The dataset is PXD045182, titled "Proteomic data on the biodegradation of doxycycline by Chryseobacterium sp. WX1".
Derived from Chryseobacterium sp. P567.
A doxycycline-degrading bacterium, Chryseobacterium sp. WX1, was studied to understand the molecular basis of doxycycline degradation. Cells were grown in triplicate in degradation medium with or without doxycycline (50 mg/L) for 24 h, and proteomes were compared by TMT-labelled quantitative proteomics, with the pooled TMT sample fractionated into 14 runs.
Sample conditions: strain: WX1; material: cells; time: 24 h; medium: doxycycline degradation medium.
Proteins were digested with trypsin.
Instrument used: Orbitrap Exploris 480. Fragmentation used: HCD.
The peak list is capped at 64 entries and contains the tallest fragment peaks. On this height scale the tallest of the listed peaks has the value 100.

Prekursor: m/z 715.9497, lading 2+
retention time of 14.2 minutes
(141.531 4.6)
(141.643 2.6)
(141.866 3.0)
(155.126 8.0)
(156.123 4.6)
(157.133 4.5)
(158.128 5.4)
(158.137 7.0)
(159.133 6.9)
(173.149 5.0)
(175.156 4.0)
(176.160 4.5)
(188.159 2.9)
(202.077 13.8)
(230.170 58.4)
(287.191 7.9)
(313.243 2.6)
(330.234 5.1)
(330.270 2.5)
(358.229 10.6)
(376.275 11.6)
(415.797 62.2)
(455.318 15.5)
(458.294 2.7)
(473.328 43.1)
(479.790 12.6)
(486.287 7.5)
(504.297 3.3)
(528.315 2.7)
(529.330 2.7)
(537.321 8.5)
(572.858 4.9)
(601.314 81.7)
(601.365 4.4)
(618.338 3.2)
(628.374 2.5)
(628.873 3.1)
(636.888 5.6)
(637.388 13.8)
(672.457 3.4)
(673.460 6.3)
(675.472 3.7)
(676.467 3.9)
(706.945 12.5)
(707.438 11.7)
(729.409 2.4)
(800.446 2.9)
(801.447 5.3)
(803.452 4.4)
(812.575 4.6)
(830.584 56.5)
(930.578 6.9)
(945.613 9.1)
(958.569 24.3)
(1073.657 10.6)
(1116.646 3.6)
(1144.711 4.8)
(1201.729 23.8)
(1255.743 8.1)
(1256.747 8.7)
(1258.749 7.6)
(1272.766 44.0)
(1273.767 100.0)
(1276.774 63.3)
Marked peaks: y1+ +K[+229.1629] (376.275) | y2+ +P (473.328) | y3+ +K[+229.1629] (830.584) | y4+ +D (945.613) | y6+ +AQ (1144.711) | y6++ (572.858) | b1+ +[+229.1629]-G (287.191) | b2+ +A (358.229) | b3+ +Q (486.287) | b4+ +D (601.314) | b5+ +K[+229.1629] (958.569) | b5++ (479.790) | b6++ +P (528.315) | y2-H2O+ (455.318) | y3-H2O+ (812.575) | a2+ (330.234) | a3+ (458.294) | a5+ (930.578) | p-H2O++ (706.945) | p-NH3++ (707.438) | whole tag (230.170)
Ranked matches:
1. [+229.1629]-GAQDK[+229.1629]PK[+229.1629] | almost certain, 99%
Intensity explained: 44%
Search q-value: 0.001
Observed mass: 1429.885 Da